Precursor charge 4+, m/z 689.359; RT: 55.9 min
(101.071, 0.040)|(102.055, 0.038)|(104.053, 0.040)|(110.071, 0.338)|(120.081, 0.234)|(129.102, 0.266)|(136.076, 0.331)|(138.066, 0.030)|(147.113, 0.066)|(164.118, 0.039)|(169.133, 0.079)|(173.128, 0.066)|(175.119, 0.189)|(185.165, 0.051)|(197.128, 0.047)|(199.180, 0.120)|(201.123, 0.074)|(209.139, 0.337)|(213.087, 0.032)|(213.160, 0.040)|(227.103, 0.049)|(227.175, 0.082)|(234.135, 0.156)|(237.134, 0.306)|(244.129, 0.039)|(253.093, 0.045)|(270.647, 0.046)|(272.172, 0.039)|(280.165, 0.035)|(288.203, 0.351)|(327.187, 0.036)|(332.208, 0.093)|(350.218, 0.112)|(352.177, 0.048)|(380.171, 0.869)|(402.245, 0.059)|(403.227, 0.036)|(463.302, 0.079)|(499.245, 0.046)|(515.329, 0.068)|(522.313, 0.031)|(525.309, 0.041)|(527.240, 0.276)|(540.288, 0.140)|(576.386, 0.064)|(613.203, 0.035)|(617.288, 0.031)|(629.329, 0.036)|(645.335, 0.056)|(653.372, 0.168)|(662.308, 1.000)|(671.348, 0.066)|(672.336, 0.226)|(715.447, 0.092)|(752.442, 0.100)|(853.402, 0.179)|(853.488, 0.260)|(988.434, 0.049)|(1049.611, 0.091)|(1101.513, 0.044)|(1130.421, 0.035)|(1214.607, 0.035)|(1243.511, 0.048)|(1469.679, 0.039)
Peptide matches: {"HVIIIMTDGLHN[Deamidated]MGGDPVTVIHDIR": "80%"}
Explained peaks: 104.053 = imm(M), 110.071 = imm(H), 175.119 = y1, 209.139 = a2, 237.134 = b2, 270.647 = y4++, 288.203 = y2, 327.187 = y5++, 332.208 = b3-H2O, 350.218 = b3, 403.227 = y3, 463.302 = b4, 525.309 = y9++, 540.288 = y4, 576.386 = b5, 653.372 = y5, 752.442 = y6, 853.402 = b16++, 853.488 = y7, 1049.611 = y9

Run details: The digestion used trypsin. Spectra from Q Exactive HF-X.